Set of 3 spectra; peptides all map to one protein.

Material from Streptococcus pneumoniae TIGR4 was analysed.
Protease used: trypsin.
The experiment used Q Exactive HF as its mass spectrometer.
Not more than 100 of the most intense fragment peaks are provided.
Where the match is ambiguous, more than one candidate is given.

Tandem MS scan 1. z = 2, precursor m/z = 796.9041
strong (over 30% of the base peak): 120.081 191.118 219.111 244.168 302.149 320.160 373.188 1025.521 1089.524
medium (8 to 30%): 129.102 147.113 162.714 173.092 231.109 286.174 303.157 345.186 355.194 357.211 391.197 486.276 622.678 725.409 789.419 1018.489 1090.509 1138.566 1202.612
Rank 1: AFTAIANDGVM[Oxidation]LEPK
Probability: 0.99
Next best: nothing close
Annotated peaks: y1 147.11, y2 244.17, y7 789.42, y9 1018.49, y10 1089.52, y11 1202.61, b2 219.11, b3 320.16, b4 391.20, y1-18 129.10, y3-18 355.19, y10-64 1025.52, b3-18 302.15, b4-18 373.19, b5-18 486.28, a2 191.12, internal TA 173.09, internal TAI 286.17, internal TAIA 357.21, imm F 120.08

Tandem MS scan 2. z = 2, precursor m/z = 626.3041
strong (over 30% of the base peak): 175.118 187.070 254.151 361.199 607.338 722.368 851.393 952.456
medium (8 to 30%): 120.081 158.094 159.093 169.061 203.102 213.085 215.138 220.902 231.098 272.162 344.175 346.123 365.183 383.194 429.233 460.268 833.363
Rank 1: EGITEDFVWR
Probability: 0.99
Next best: nothing close
Annotated peaks: y1 175.12, y2 361.20, y3 460.27, y4 607.34, y5 722.37, y6 851.39, y7 952.46, b2 187.07, y1-17 158.09, y2-17 344.18, b2-18 169.06, b4-18 383.19, a3 272.16, internal TE-28 203.10, internal IT 215.14, internal TE 231.10, internal TED 346.12, imm F 120.08, imm W 159.09

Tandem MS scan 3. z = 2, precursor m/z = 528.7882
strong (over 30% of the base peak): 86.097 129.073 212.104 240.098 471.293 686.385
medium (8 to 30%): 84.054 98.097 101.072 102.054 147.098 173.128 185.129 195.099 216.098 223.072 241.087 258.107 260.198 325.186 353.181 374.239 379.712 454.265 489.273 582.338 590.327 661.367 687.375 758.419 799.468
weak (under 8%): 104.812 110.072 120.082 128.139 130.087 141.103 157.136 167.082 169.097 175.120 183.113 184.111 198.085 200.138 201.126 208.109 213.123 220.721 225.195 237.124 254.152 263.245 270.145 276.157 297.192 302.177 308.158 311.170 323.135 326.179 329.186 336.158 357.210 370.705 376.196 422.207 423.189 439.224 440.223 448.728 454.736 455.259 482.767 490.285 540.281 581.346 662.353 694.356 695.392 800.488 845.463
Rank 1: EQLSQPNLK
Probability: 0.99
Next best: nothing close
Annotated peaks: y2 260.20, y3 374.24, y4 471.29, y6 686.39, y7 799.47, b2 258.11, y1-17 130.09, y3-17 357.21, y4-17 454.27, y8-18(2+) 455.26, b2-18 240.10, b3-18 353.18, a1 102.05, internal PNL 325.19, imm L/I 86.10, imm Q 101.07

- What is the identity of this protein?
  Penicillin-binding protein 2x (pbpX, P14677).

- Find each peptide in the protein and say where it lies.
  EQLSQPNLK (139-147), EGITEDFVWR (316-325), AFTAIANDGVMLEPK (464-478).

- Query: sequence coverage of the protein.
  In residues: 34 of 750, or 5%.